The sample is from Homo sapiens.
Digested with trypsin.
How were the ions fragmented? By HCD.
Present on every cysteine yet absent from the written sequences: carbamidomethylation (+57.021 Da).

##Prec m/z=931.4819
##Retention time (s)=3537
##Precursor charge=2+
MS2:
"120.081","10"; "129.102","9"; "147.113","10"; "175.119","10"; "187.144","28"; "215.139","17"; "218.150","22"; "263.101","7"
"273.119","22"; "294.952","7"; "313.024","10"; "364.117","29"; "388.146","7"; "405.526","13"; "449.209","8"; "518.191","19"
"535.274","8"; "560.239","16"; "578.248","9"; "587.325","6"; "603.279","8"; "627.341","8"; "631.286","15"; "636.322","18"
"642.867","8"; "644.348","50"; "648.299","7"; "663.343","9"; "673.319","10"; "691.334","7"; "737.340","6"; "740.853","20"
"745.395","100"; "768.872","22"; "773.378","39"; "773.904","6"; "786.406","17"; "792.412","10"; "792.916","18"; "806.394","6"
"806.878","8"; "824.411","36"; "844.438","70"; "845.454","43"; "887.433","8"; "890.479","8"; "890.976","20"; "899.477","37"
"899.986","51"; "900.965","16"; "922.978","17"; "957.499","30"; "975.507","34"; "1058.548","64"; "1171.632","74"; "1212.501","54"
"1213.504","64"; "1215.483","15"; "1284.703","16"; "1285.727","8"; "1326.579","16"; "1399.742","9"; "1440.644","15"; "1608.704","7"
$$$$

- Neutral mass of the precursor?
  1860.949 Da, obtained as 2 × (m/z − 1.00728).

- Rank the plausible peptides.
  TLTM[Oxidation]DILTLAHTSTEAK
Match confidence: 99%

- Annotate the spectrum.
  129.102  y1-H2O
147.113  y1
187.144  a2
215.139  b2
218.150  y2
364.117  int(TM[Oxidation]D)
535.274  y5
560.239  b5-H2O
578.248  b5
636.322  y6
642.867  y12^2
673.319  b6-H2O
691.334  b6
773.378  y7
786.406  b7-H2O
792.412  y15-CH4SO^2
792.916  y15-CH4SO^2 M+1
824.411  y15^2
922.978  parent-NH3^2
957.499  y9
1058.548  y10
1171.632  y11
1399.742  y13

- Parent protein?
  Mucin-20 (MUC20, Q8N307), residues 154 to 170.

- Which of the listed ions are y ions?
  y1, y2, y5, y6, y7, y9, y10, y11, y12, y13 and y15.

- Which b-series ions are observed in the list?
  b2, b5 and b6.

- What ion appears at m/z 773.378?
  The peak at m/z 773.378 is assigned to y7, which represents the last 7 residues (HTSTEAK), charge 1+.